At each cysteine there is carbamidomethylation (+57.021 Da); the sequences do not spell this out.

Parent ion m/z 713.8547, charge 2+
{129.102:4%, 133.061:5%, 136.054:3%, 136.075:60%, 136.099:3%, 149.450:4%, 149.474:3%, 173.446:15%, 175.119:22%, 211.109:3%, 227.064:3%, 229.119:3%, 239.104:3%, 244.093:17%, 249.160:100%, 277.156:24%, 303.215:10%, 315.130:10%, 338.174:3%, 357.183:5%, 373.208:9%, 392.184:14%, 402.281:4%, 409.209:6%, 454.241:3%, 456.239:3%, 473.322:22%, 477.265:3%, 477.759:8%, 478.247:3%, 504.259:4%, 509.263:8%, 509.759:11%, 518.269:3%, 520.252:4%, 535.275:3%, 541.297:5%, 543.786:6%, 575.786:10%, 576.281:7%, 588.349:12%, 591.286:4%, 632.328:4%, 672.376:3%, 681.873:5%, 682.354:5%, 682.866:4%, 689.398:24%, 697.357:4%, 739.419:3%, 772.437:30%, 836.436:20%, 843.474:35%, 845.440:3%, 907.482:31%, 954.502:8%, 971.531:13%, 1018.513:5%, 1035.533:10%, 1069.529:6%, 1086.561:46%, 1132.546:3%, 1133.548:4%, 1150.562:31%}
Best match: YIDQAM[Oxidation]TDAVKR
Estimated probability: 0.99
Modified residues: oxidation on M6; Theoretical neutral mass: 1425.6922 Da; Error: +1.8 ppm; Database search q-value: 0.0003; Protein match: L-serine ammonia-lyase (sdaA, D5RCJ4); Organism: Fusobacterium nucleatum; Measured neutral mass: 1425.695 Da; Order not shown by the fragments: none
Annotation: [(175.12, "y1"), (303.22, "y2"), (402.28, "y3"), (473.32, "y4"), (588.35, "y5"), (689.40, "y6"), (836.44, "y7"), (907.48, "y8"), (454.24, "y8++"), (1035.53, "y9"), (518.27, "y9++"), (1150.56, "y10"), (575.79, "y10++"), (632.33, "y11++"), (277.16, "b2"), (392.18, "b3"), (520.25, "b4"), (591.29, "b5"), (672.38, "y6-NH3"), (772.44, "y7-CH4SO"), (843.47, "y8-CH4SO"), (971.53, "y9-CH4SO"), (1018.51, "y9-NH3"), (509.26, "y9-H2O++"), (509.76, "y9-NH3++"), (1086.56, "y10-CH4SO"), (1132.55, "y10-H2O"), (1133.55, "y10-NH3"), (543.79, "y10-CH4SO++"), (249.16, "a2"), (229.12, "internal ID"), (244.09, "internal DQ"), (315.13, "internal DQA"), (136.08, "Imm-Y")]

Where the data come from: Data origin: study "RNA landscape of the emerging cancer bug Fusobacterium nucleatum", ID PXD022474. This one is from Fusobacterium nucleatum subsp. nucleatum ATCC 23726. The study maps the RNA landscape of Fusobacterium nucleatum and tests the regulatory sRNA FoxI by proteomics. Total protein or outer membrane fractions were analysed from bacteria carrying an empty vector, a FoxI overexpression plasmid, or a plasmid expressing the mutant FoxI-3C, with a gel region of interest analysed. The protease used was trypsin. MS2 spectra: HCD, acquired on Orbitrap Fusion.